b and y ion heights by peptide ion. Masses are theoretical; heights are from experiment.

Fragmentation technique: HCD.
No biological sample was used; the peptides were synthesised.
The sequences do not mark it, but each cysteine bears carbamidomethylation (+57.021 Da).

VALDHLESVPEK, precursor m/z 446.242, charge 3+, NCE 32
mass_to_charge 373.208, rel_int 1000, ann y3
mass_to_charge 619.325, rel_int 492, ann y11^2
mass_to_charge 171.113, rel_int 460, ann b2
mass_to_charge 469.751, rel_int 381, ann y8^2
mass_to_charge 147.113, rel_int 365, ann y1
mass_to_charge 583.806, rel_int 317, ann y10^2
mass_to_charge 527.264, rel_int 254, ann y9^2
mass_to_charge 801.435, rel_int 189, ann y7
mass_to_charge 688.351, rel_int 174, ann y6
mass_to_charge 865.441, rel_int 128, ann b8
mass_to_charge 559.309, rel_int 98, ann y5
mass_to_charge 276.155, rel_int 93, ann y2
mass_to_charge 472.277, rel_int 58, ann y4
mass_to_charge 778.409, rel_int 44, ann b7
mass_to_charge 938.494, rel_int 44, ann y8
mass_to_charge 1053.521, rel_int 36, ann y9
mass_to_charge 536.283, rel_int 29, ann b5

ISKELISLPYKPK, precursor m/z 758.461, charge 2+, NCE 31
mass_to_charge 244.166, rel_int 1000, ann y2
mass_to_charge 632.377, rel_int 905, ann y5
mass_to_charge 832.493, rel_int 885, ann y7
mass_to_charge 945.577, rel_int 618, ann y8
mass_to_charge 458.261, rel_int 597, ann b4
mass_to_charge 571.345, rel_int 533, ann b5
mass_to_charge 658.403, rel_int 504, ann y11^2
mass_to_charge 1058.661, rel_int 486, ann y9
mass_to_charge 684.429, rel_int 424, ann b6
mass_to_charge 1187.703, rel_int 418, ann y10
mass_to_charge 701.919, rel_int 340, ann y12^2
mass_to_charge 884.545, rel_int 262, ann b8
mass_to_charge 745.461, rel_int 239, ann y6
mass_to_charge 771.461, rel_int 192, ann b7
mass_to_charge 372.261, rel_int 180, ann y3
mass_to_charge 329.218, rel_int 154, ann b3
mass_to_charge 1272.756, rel_int 91, ann b11
mass_to_charge 147.113, rel_int 67, ann y1
mass_to_charge 535.324, rel_int 64, ann y4
mass_to_charge 201.123, rel_int 64, ann b2
mass_to_charge 1315.798, rel_int 53, ann y11
mass_to_charge 1144.661, rel_int 42, ann b10
mass_to_charge 1402.830, rel_int 28, ann y12
mass_to_charge 594.355, rel_int 22, ann y10^2
mass_to_charge 981.598, rel_int 10, ann b9
mass_to_charge 636.882, rel_int 8, ann b11^2
mass_to_charge 529.834, rel_int 6, ann y9^2

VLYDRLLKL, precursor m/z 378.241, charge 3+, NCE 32
mass_to_charge 920.556, rel_int 1000, ann y7
mass_to_charge 757.493, rel_int 894, ann y6
mass_to_charge 260.197, rel_int 732, ann y2
mass_to_charge 460.782, rel_int 646, ann y7^2
mass_to_charge 132.102, rel_int 446, ann y1
mass_to_charge 642.466, rel_int 260, ann y5
mass_to_charge 213.160, rel_int 248, ann b2
mass_to_charge 517.324, rel_int 207, ann y8^2
mass_to_charge 321.737, rel_int 76, ann y5^2
mass_to_charge 373.281, rel_int 74, ann y3
mass_to_charge 379.250, rel_int 41, ann y6^2

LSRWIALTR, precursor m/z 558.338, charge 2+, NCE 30
mass_to_charge 175.119, rel_int 1000, ann y1
mass_to_charge 759.451, rel_int 344, ann y6
mass_to_charge 840.509, rel_int 187, ann b7
mass_to_charge 460.288, rel_int 160, ann y4
mass_to_charge 941.557, rel_int 151, ann b8
mass_to_charge 573.372, rel_int 142, ann y5
mass_to_charge 357.224, rel_int 126, ann b3
mass_to_charge 727.425, rel_int 115, ann b6
mass_to_charge 201.123, rel_int 70, ann b2
mass_to_charge 276.167, rel_int 34, ann y2
mass_to_charge 458.280, rel_int 33, ann y7^2
mass_to_charge 389.251, rel_int 25, ann y3
mass_to_charge 501.796, rel_int 24, ann y8^2

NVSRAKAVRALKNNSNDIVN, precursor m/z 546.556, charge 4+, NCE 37
mass_to_charge 133.061, rel_int 1000, ann y1
mass_to_charge 613.670, rel_int 671, ann b17^3
mass_to_charge 920.001, rel_int 237, ann b17^2
mass_to_charge 583.859, rel_int 134, ann b11^2
mass_to_charge 647.907, rel_int 106, ann b12^2
mass_to_charge 761.950, rel_int 105, ann b14^2
mass_to_charge 575.327, rel_int 99, ann b16^3
mass_to_charge 232.129, rel_int 85, ann y2
mass_to_charge 704.928, rel_int 62, ann b13^2
mass_to_charge 805.466, rel_int 54, ann b15^2
mass_to_charge 508.302, rel_int 44, ann b14^3
mass_to_charge 537.313, rel_int 44, ann b15^3
mass_to_charge 491.799, rel_int 39, ann b9^2
mass_to_charge 651.364, rel_int 39, ann b18^3
mass_to_charge 527.317, rel_int 38, ann b10^2
mass_to_charge 214.119, rel_int 37, ann b2
mass_to_charge 862.487, rel_int 36, ann b16^2
mass_to_charge 457.252, rel_int 24, ann b4
mass_to_charge 528.289, rel_int 20, ann b5
mass_to_charge 470.288, rel_int 19, ann b13^3
mass_to_charge 684.387, rel_int 15, ann b19^3
mass_to_charge 976.543, rel_int 14, ann b18^2
mass_to_charge 432.274, rel_int 10, ann b12^3

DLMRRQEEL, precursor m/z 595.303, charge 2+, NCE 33
mass_to_charge 537.790, rel_int 1000, ann y8^2
mass_to_charge 481.248, rel_int 331, ann y7^2
mass_to_charge 465.235, rel_int 174, ann b7^2
mass_to_charge 529.756, rel_int 153, ann b8^2
mass_to_charge 229.118, rel_int 110, ann b2
mass_to_charge 132.102, rel_int 73, ann y1
mass_to_charge 516.260, rel_int 67, ann b4
mass_to_charge 674.347, rel_int 62, ann y5
mass_to_charge 336.684, rel_int 47, ann b5^2
mass_to_charge 400.713, rel_int 39, ann b6^2
mass_to_charge 672.361, rel_int 26, ann b5
mass_to_charge 415.728, rel_int 23, ann y6^2
mass_to_charge 261.145, rel_int 9, ann y2
mass_to_charge 360.159, rel_int 9, ann b3

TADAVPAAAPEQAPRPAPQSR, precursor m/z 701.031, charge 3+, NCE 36
mass_to_charge 822.434, rel_int 1000, ann y16^2
mass_to_charge 288.119, rel_int 183, ann b3
mass_to_charge 359.156, rel_int 130, ann b4
mass_to_charge 173.092, rel_int 67, ann b2
mass_to_charge 667.352, rel_int 63, ann y12^2
mass_to_charge 738.389, rel_int 56, ann y14^2
mass_to_charge 702.871, rel_int 56, ann y13^2
mass_to_charge 175.119, rel_int 52, ann y1
mass_to_charge 554.305, rel_int 45, ann y10^2
mass_to_charge 773.908, rel_int 43, ann y15^2
mass_to_charge 655.352, rel_int 34, ann y6
mass_to_charge 871.968, rel_int 26, ann y17^2
mass_to_charge 1333.697, rel_int 16, ann y12
mass_to_charge 458.225, rel_int 15, ann b5
mass_to_charge 965.000, rel_int 14, ann y19^2
mass_to_charge 262.151, rel_int 13, ann y2
mass_to_charge 907.487, rel_int 12, ann y18^2
mass_to_charge 487.262, rel_int 12, ann y4

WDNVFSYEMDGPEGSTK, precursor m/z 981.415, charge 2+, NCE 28
mass_to_charge 1447.605, rel_int 1000, ann y13
mass_to_charge 1300.536, rel_int 960, ann y12
mass_to_charge 675.331, rel_int 783, ann y7
mass_to_charge 416.156, rel_int 756, ann b3
mass_to_charge 1050.441, rel_int 501, ann y10
mass_to_charge 1213.504, rel_int 473, ann y11
mass_to_charge 921.398, rel_int 429, ann y9
mass_to_charge 515.225, rel_int 389, ann b4
mass_to_charge 790.358, rel_int 291, ann y8
mass_to_charge 302.114, rel_int 272, ann b2
mass_to_charge 392.214, rel_int 179, ann y4
mass_to_charge 662.293, rel_int 171, ann b5
mass_to_charge 618.309, rel_int 168, ann y6
mass_to_charge 1546.673, rel_int 80, ann y14
mass_to_charge 749.325, rel_int 57, ann b6
mass_to_charge 248.160, rel_int 57, ann y2
mass_to_charge 335.193, rel_int 46, ann y3
mass_to_charge 912.389, rel_int 42, ann b7
mass_to_charge 1287.499, rel_int 39, ann b10
mass_to_charge 1041.431, rel_int 34, ann b8
mass_to_charge 724.306, rel_int 32, ann y13^2
mass_to_charge 147.113, rel_int 30, ann y1
mass_to_charge 1660.716, rel_int 28, ann y15
mass_to_charge 1172.472, rel_int 25, ann b9
mass_to_charge 521.257, rel_int 23, ann y5
mass_to_charge 1775.743, rel_int 9, ann y16

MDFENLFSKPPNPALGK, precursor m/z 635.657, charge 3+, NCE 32
mass_to_charge 793.457, rel_int 1000, ann y8
mass_to_charge 247.075, rel_int 455, ann b2
mass_to_charge 397.232, rel_int 283, ann y8^2
mass_to_charge 204.134, rel_int 216, ann y2
mass_to_charge 485.308, rel_int 198, ann y5
mass_to_charge 829.949, rel_int 178, ann y15^2
mass_to_charge 1008.584, rel_int 172, ann y10
mass_to_charge 887.462, rel_int 167, ann y16^2
mass_to_charge 578.330, rel_int 157, ann y11^2
mass_to_charge 696.404, rel_int 150, ann y7
mass_to_charge 691.893, rel_int 140, ann y13^2
mass_to_charge 1155.652, rel_int 138, ann y11
mass_to_charge 317.218, rel_int 130, ann y3
mass_to_charge 394.143, rel_int 109, ann b3
mass_to_charge 756.414, rel_int 102, ann y14^2
mass_to_charge 634.872, rel_int 87, ann y12^2
mass_to_charge 921.552, rel_int 79, ann y9
mass_to_charge 147.113, rel_int 78, ann y1
mass_to_charge 461.279, rel_int 60, ann y9^2
mass_to_charge 504.795, rel_int 43, ann y10^2
mass_to_charge 599.351, rel_int 39, ann y6
mass_to_charge 523.186, rel_int 34, ann b4
mass_to_charge 750.313, rel_int 32, ann b6
mass_to_charge 637.229, rel_int 22, ann b5
mass_to_charge 388.255, rel_int 20, ann y4
mass_to_charge 348.706, rel_int 20, ann y7^2
mass_to_charge 1268.736, rel_int 18, ann y12
mass_to_charge 1382.779, rel_int 10, ann y13
mass_to_charge 243.158, rel_int 9, ann y5^2